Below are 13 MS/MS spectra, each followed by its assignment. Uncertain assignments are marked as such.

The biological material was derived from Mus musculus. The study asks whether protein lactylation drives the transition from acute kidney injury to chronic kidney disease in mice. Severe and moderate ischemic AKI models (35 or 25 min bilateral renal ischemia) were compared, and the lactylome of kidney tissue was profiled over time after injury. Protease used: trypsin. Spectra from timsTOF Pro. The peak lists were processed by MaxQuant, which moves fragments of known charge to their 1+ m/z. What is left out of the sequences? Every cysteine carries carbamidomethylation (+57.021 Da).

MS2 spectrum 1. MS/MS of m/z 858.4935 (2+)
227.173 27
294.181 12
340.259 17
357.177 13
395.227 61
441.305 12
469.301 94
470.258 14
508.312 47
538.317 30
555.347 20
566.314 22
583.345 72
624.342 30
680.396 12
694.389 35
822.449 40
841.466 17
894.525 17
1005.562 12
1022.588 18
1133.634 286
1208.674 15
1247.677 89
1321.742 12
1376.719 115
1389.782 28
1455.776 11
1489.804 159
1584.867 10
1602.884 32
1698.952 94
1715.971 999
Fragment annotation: 294.18 [y2+ +FK], 395.23 [y3+ +T], 508.31 [y4+ +L], 694.39 [y5+ +W], 822.45 [y6+ +Q], 1133.63 [y8+ +PK[hydroxyisobutyryl]], 1247.68 [y9+ +N], 624.34 [y9++], 1376.72 [y10+ +E], 1489.80 [y11+ +I], 1602.88 [y12+ +L], 227.17 [b2+ +IL], 340.26 [b3+ +I], 469.30 [b4+ +E], 583.35 [b5+ +N], 680.40 [b6+ +P], 894.53 [b7+ +K[hydroxyisobutyryl]], 1022.59 [b8+ +Q], 1208.67 [b9+ +W], 1321.74 [b10+ +L], 1584.87 [y12-H2O+], 566.31 [b5-NH3+], 1005.56 [b8-NH3+], 441.31 [a4+], 555.35 [a5+], 1715.97 [prec+], 357.18 [internal IEN], 470.26 [internal LIEN]
First choice: ILIENPK[hydroxyisobutyryl]QWLTFK
Estimated probability: 0.85

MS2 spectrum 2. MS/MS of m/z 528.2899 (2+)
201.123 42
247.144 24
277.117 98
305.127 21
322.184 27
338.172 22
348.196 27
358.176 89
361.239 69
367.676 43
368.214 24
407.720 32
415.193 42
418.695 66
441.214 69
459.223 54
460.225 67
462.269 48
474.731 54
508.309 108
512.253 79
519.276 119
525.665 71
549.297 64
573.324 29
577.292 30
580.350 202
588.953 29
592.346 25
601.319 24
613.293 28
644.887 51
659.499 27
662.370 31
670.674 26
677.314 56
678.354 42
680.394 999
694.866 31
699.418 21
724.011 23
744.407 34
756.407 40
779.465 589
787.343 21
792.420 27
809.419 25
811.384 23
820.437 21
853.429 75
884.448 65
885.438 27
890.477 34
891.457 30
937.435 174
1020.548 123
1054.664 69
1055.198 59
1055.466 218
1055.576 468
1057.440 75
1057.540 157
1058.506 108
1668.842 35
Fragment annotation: 361.24 [y2+ +K[hydroxyisobutyryl]K], 508.31 [y3+ +F], 680.39 [y5+ +TA], 779.47 [y6+ +V], 277.12 [b2+ +EF], 358.18 [b3-H2O+], 459.22 [b4-H2O+], 891.46 [b7-H2O+], 348.20 [a3+], 519.28 [prec-H2O++], 1055.58 [prec+]
First choice: EFVTAFK[hydroxyisobutyryl]K
Estimated probability: 0.85

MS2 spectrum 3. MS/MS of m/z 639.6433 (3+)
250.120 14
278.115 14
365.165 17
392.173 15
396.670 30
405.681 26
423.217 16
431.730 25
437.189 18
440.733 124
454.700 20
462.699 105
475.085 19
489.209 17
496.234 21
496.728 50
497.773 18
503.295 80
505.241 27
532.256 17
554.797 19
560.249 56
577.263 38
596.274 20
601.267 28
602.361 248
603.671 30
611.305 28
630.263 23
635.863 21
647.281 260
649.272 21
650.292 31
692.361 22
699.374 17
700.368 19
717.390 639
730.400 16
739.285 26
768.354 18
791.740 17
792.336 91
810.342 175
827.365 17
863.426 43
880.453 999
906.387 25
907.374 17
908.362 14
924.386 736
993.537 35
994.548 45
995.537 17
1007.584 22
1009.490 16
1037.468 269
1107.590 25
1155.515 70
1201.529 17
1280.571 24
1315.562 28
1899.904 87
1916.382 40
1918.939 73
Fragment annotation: 503.30 [y3+ +NK[hydroxyisobutyryl]R], 602.36 [y4+ +V], 717.39 [y5+ +D], 880.45 [y6+ +Y], 440.73 [y6++], 993.54 [y7+ +I], 1107.59 [y8+ +N], 489.21 [b4+], 560.25 [b5+ +A], 647.28 [b6+ +S], 810.34 [b7+ +Y], 405.68 [b7++], 924.39 [b8+ +N], 462.70 [b8++], 1037.47 [b9+ +I], 1315.56 [b11+ +YD], 699.37 [y5-H2O+], 700.37 [y5-NH3+], 863.43 [y6-NH3+], 431.73 [y6-H2O++], 792.34 [b7-H2O+], 396.67 [b7-H2O++], 906.39 [b8-H2O+], 649.27 [b11-H2O++], 532.26 [a5+], 250.12 [internal YN-CO], 278.12 [internal YN]
First choice: HSYTASYNIYDVNK[hydroxyisobutyryl]R
Estimated probability: 0.90

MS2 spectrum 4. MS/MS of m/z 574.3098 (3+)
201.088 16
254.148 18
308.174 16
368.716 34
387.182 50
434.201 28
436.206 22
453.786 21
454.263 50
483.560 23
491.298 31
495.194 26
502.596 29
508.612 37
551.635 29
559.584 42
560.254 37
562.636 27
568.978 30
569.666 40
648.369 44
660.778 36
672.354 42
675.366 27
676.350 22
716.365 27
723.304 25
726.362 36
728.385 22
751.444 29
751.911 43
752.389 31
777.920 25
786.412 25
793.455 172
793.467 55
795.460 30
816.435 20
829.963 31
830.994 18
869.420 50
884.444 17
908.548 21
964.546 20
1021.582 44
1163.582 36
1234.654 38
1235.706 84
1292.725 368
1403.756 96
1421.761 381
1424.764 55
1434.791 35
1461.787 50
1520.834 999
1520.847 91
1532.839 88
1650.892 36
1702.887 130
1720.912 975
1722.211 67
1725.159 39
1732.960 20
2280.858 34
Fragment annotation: 793.46 [y7+], 1021.58 [y9+ +DL], 1235.71 [y10+ +K[hydroxyisobutyryl]], 1292.73 [y11+ +G], 1421.76 [y12+ +E], 1520.83 [y13+ +V], 201.09 [b2+ +AE], 1403.76 [y12-H2O+], 751.91 [y13-H2O++], 816.44 [y14-H2O++], 1720.91 [prec+], 308.17 [internal HAV]
First choice: AEVEGK[hydroxyisobutyryl]DLPEHAVLK
Estimated probability: 0.40

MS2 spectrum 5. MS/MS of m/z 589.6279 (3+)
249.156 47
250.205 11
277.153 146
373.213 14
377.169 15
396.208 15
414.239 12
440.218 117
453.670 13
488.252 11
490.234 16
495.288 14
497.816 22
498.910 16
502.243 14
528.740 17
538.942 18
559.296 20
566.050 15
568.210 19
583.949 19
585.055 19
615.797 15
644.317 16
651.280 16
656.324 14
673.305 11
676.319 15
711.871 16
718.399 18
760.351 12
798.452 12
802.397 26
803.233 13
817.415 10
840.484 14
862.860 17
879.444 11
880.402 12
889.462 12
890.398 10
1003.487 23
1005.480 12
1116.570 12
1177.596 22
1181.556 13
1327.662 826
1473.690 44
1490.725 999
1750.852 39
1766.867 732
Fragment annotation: 559.30 [y5+], 1003.49 [y8+ +DK[hydroxyisobutyryl]D], 502.24 [y8++], 1116.57 [y9+ +I], 615.80 [y10++ +N], 1327.66 [y11+ +P], 1490.73 [y12+ +Y], 802.40 [y13++ +L], 277.15 [b2+ +YL], 440.22 [b3+ +Y], 656.32 [y6-H2O+], 1473.69 [y12-NH3+], 249.16 [a2+], 583.95 [prec-NH3+++], 1766.87 [prec+], 488.25 [internal LYPN]
First choice: YLYPNIDK[hydroxyisobutyryl]DHAFGK
Estimated probability: 0.85

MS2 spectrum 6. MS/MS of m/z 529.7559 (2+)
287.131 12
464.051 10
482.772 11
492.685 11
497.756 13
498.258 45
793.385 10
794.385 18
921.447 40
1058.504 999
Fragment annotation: 793.39 [y5+], 921.45 [y6+ +Q], 287.13 [y2-NH3+], 497.76 [prec-CH4SO++], 1058.50 [prec+]
First choice: HQK[hydroxyisobutyryl]QM[Oxidation]ER
Estimated probability: 0.35

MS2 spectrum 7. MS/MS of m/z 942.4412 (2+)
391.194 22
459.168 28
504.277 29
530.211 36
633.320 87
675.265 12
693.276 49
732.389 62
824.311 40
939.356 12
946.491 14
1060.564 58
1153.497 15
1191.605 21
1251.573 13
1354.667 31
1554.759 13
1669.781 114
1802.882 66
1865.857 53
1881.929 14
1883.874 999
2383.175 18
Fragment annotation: 391.19 [y3+ +ESR], 504.28 [y4+ +L], 633.32 [y5+ +E], 732.39 [y6+ +V], 1060.56 [y8+ +NK[hydroxyisobutyryl]], 1191.61 [y9+ +M], 1354.67 [y10+ +Y], 1554.76 [y12+ +EA], 1669.78 [y13+ +D], 459.17 [b4+], 530.21 [b5+ +A], 693.28 [b6+ +Y], 824.31 [b7+ +M], 1251.57 [b10+ +NK[hydroxyisobutyryl]V], 675.27 [b6-H2O+], 1883.87 [prec+]
First choice: DVDEAYMNK[hydroxyisobutyryl]VELESR
Estimated probability: 0.90

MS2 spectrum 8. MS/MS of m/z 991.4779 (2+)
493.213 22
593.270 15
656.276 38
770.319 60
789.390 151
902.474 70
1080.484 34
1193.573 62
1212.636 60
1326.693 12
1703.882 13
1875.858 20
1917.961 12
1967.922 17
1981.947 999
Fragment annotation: 593.27 [y5+], 789.39 [y7+ +PV], 902.47 [y8+ +L], 1212.64 [y11+ +PNV], 1326.69 [y12+ +N], 1703.88 [y14+ +K[hydroxyisobutyryl]Y], 493.21 [b3+ +M[Oxidation]MK[hydroxyisobutyryl]], 656.28 [b4+ +Y], 770.32 [b5+ +N], 1080.48 [b8+ +PNV], 1193.57 [b9+ +L], 1981.95 [prec+]
First choice: M[Oxidation]MK[hydroxyisobutyryl]YNPNVLPVQCTGK
Estimated probability: 0.25
Other candidates: MM[Oxidation]K[hydroxyisobutyryl]YNPNVLPVQCTGK, 0.15
The fragments leave the site open.

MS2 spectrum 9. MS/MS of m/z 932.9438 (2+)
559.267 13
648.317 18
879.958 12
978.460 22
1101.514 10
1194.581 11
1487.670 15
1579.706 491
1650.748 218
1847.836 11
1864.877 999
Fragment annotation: 648.32 [y6+], 1194.58 [y10+], 1579.71 [y13+ +PCQ], 1650.75 [y14+ +A], 1864.88 [prec+]
First choice: TIAPCQK[Lactyl]AM[Oxidation]QDAEVSK
Estimated probability: 0.35

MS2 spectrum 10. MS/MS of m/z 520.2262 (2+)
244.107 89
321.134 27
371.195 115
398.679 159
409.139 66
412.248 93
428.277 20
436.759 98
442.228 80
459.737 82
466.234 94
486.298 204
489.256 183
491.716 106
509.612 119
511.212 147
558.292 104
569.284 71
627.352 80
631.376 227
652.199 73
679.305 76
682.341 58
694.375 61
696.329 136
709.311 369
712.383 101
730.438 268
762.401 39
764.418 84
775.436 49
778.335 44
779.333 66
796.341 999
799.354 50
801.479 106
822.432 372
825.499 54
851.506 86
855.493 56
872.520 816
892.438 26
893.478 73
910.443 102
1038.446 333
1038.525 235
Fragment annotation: 709.31 [y4+], 796.34 [y5+ +S], 398.68 [y5++], 491.72 [y6++ +W], 244.11 [b2+ +GW], 778.34 [y5-H2O+], 511.21 [prec-H2O++]
First choice: GWSCCK[hydroxyisobutyryl]R
Estimated probability: 0.85

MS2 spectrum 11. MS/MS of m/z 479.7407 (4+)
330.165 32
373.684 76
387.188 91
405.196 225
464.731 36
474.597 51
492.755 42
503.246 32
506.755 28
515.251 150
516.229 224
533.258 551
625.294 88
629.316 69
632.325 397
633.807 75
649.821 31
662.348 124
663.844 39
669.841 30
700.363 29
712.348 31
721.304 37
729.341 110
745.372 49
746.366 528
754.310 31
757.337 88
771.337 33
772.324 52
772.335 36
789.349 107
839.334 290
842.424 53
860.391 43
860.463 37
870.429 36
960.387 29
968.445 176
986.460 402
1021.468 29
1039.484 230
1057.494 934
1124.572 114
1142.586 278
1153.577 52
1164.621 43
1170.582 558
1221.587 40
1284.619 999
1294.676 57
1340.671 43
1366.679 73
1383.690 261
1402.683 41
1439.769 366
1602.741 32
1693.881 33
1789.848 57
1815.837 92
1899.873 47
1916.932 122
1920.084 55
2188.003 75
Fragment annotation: 405.20 [y3+ +EEK], 533.26 [y4+ +Q], 632.33 [y5+ +V], 746.37 [y6+ +N], 373.68 [y6++], 772.32 [b6+], 986.46 [b7+ +K[hydroxyisobutyryl]], 1057.49 [b8+ +A], 1170.58 [b9+ +I], 1284.62 [b10+ +N], 1383.69 [b11+ +V], 387.19 [y3-H2O+], 515.25 [y4-H2O+], 516.23 [y4-NH3+], 729.34 [y6-NH3+], 842.42 [y7-NH3+], 754.31 [b6-H2O+], 968.45 [b7-H2O+], 1039.48 [b8-H2O+], 633.81 [b10-H2O++], 1366.68 [b11-NH3+], 1142.59 [a9+], 330.17 [internal DK[hydroxyisobutyryl]]
First choice: KHEDFDK[hydroxyisobutyryl]AINVQEEK
Estimated probability: 0.90

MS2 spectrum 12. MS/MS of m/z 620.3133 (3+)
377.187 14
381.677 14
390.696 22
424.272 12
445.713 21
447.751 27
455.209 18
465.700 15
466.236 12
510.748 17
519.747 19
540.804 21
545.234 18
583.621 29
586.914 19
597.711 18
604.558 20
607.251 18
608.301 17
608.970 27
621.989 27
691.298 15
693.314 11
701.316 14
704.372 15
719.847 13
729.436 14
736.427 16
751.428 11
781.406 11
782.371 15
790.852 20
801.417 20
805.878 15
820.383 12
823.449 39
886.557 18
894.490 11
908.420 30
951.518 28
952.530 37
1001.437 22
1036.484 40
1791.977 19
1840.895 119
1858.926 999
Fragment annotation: 736.43 [y6+], 823.45 [y7+ +S], 894.49 [y8+ +A], 447.75 [y8++], 951.52 [y9+ +G], 704.37 [y13++], 801.42 [y15++ +GH], 908.42 [b8+], 1036.48 [b10+ +GA], 381.68 [b7-H2O++], 445.71 [b8-H2O++], 1858.93 [prec+]
First choice: EQGHGK[Lactyl]AQGASDVVLYK
Estimated probability: 0.35

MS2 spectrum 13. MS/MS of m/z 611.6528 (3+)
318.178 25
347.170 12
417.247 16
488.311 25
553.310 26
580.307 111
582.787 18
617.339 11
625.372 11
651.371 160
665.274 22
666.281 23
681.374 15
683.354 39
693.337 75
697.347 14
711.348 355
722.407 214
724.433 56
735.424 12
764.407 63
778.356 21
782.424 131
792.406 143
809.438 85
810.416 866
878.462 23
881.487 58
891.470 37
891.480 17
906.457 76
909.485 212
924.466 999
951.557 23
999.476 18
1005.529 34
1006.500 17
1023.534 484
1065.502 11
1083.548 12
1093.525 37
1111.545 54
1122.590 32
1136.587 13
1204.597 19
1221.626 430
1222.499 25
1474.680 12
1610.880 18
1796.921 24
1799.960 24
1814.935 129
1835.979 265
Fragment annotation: 488.31 [y4+], 651.37 [y5+ +Y], 722.41 [y6+ +A], 809.44 [y7+ +S], 924.47 [y8+ +D], 1023.53 [y9+ +V], 580.31 [b4+], 711.35 [b5+ +M], 810.42 [b6+ +V], 909.49 [b7+ +V], 1111.55 [b9+ +DS], 1474.68 [b12+ +AYE], 906.46 [y8-H2O+], 1005.53 [y9-H2O+], 693.34 [b5-H2O+], 347.17 [b5-H2O++], 792.41 [b6-H2O+], 891.48 [b7-H2O+], 1006.50 [b8-H2O+], 1093.53 [b9-H2O+], 582.79 [b10-H2O++], 683.35 [a5+], 782.42 [a6+], 881.49 [a7+], 1083.55 [a9+]
First choice: EVHK[hydroxyisobutyryl]MVVDSAYEVIK
Estimated probability: 0.90